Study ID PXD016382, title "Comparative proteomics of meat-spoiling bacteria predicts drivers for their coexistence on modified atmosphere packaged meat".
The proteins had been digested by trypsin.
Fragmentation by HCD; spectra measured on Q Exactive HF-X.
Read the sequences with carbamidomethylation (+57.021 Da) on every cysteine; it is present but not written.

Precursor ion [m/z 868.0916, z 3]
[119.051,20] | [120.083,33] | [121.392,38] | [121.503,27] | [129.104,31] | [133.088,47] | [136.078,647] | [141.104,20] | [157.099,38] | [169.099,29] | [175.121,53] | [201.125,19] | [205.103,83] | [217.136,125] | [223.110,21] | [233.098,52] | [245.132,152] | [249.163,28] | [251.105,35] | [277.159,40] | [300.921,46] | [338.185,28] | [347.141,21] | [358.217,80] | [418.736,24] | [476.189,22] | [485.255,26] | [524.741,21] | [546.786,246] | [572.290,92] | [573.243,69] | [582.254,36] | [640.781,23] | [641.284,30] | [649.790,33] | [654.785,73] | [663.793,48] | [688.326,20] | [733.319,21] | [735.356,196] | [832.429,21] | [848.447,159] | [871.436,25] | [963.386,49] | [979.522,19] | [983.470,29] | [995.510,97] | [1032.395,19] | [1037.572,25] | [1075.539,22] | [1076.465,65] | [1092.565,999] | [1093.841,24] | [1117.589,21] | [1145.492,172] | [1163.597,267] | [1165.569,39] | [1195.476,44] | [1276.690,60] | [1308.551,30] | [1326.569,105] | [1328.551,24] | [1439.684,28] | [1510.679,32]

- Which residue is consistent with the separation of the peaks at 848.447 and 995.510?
  The residue matching the gap of 147.063 is phenylalanine (F), residue mass 147.068.

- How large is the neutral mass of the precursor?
  2601.253 Da; that is (m/z − 1.00728) times 3.

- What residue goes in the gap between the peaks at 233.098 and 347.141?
  The residue mass of asparagine (N) is 114.043, which matches the gap of 114.043.

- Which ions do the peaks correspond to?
  175.121 is y1 +R, 338.185 is y2 +Y, 485.255 is y3 +F, 572.290 is y4 +S, 735.356 is y5 +Y, 848.447 is y6 +L, 995.510 is y7 +F, 1092.565 is y8 +P, 546.786 is y8^2+, 1163.597 is y9 +A, 1276.690 is y10 +L, 233.098 is b2 +TM, 347.141 is b3 +N, 476.189 is b4 +E, 733.319 is b6 +KE, 963.386 is b8 +DD, 1076.465 is b9 +L, 582.254 is b10^2+ +S, 1326.569 is b11 +Y, 663.793 is b11^2+, 1510.679 is b13 +LA, 1075.539 is y8-17, 1145.492 is b10-18, 573.243 is b10-18^2+, 1308.551 is b11-18, 654.785 is b11-18^2+, 205.103 is a2, 141.104 is int. AP-28, 169.099 is int. AP, 201.125 is int. LS, 217.136 is int. PF-28, 223.110 is int. SY-28, 245.132 is int. PF, 249.163 is int. YL-28, 251.105 is int. SY, 277.159 is int. YL, 358.217 is int. PFL, 120.083 is Imm-F, 136.078 is Imm-Y

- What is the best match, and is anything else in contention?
  TMNEKEDDLSYLAPFLYSFYR [very high, 99%]

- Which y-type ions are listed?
  y1, y2, y3, y4, y5, y6, y7, y8, y9 and y10.

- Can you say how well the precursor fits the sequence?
  Calculated m/z: 868.0772; error: +16.6 ppm.

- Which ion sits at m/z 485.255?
  Ion: y3. m/z: 485.255. Corresponds to the last 3 residues (FYR), charge 1+.

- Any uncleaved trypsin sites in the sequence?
  It contains 1, located after K5.